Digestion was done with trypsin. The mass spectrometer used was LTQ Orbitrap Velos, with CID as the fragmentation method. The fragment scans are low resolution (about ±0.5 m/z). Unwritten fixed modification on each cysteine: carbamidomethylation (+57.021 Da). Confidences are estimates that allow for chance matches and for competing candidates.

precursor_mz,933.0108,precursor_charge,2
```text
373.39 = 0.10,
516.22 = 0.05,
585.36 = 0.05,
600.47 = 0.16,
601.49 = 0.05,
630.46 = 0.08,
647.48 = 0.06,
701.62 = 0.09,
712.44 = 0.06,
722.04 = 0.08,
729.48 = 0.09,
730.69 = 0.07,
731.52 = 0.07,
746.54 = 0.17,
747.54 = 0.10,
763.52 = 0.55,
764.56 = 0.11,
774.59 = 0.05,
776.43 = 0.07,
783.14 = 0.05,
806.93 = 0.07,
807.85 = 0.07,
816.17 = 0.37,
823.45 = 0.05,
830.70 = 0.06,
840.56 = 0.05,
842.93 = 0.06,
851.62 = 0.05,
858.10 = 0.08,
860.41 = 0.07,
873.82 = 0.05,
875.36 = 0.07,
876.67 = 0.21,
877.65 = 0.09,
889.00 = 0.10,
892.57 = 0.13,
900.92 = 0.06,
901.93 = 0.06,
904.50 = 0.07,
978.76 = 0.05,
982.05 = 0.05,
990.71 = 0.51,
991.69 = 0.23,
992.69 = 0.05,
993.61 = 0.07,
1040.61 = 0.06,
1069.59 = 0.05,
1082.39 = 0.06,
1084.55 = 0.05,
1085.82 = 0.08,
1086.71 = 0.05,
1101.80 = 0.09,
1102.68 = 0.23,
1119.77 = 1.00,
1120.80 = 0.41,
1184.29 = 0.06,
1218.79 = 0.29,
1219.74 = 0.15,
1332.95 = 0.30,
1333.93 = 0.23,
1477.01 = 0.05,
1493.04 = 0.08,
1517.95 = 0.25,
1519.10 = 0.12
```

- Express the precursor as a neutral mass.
  1864.007 Da, obtained as 2 × (m/z − 1.00728).

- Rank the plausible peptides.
    AYLGQNVENIYNLLLK [high]

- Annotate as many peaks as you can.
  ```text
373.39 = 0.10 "y(3)",
516.22 = 0.05 "b(5)-NH3",
585.36 = 0.05 "unassigned",
600.47 = 0.16 "y(5)",
601.49 = 0.05 "y(5) iso1",
630.46 = 0.08 "b(6)-NH3",
647.48 = 0.06 "b(6)",
701.62 = 0.09 "unassigned",
712.44 = 0.06 "unassigned",
722.04 = 0.08 "y(12)-H2O^2+",
729.48 = 0.09 "b(7)-NH3",
730.69 = 0.07 "unassigned",
731.52 = 0.07 "unassigned",
746.54 = 0.17 "b(7) or y(6)-NH3",
747.54 = 0.10 "unassigned",
763.52 = 0.55 "y(6)",
764.56 = 0.11 "y(6) iso1",
774.59 = 0.05 "unassigned",
776.43 = 0.07 "unassigned",
783.14 = 0.05 "unassigned",
806.93 = 0.07 "unassigned",
807.85 = 0.07 "unassigned",
816.17 = 0.37 "y(14)^2+",
823.45 = 0.05 "unassigned",
830.70 = 0.06 "unassigned",
840.56 = 0.05 "unassigned",
842.93 = 0.06 "unassigned",
851.62 = 0.05 "unassigned",
858.10 = 0.08 "unassigned",
860.41 = 0.07 "unassigned",
873.82 = 0.05 "unassigned",
875.36 = 0.07 "unassigned",
876.67 = 0.21 "y(7)",
877.65 = 0.09 "y(7) iso1",
889.00 = 0.10 "unassigned",
892.57 = 0.13 "unassigned",
900.92 = 0.06 "unassigned",
901.93 = 0.06 "unassigned",
904.50 = 0.07 "unassigned",
978.76 = 0.05 "unassigned",
982.05 = 0.05 "unassigned",
990.71 = 0.51 "y(8)",
991.69 = 0.23 "y(8) iso1",
992.69 = 0.05 "unassigned",
993.61 = 0.07 "unassigned",
1040.61 = 0.06 "unassigned",
1069.59 = 0.05 "unassigned",
1082.39 = 0.06 "unassigned",
1084.55 = 0.05 "b(10)-H2O",
1085.82 = 0.08 "unassigned",
1086.71 = 0.05 "unassigned",
1101.80 = 0.09 "y(9)-H2O",
1102.68 = 0.23 "b(10)",
1119.77 = 1.00 "y(9)",
1120.80 = 0.41 "y(9) iso1",
1184.29 = 0.06 "unassigned",
1218.79 = 0.29 "y(10)",
1219.74 = 0.15 "y(10) iso1",
1332.95 = 0.30 "y(11)",
1333.93 = 0.23 "y(11) iso1",
1477.01 = 0.05 "unassigned",
1493.04 = 0.08 "unassigned",
1517.95 = 0.25 "y(13)",
1519.10 = 0.12 "y(13) iso1"
```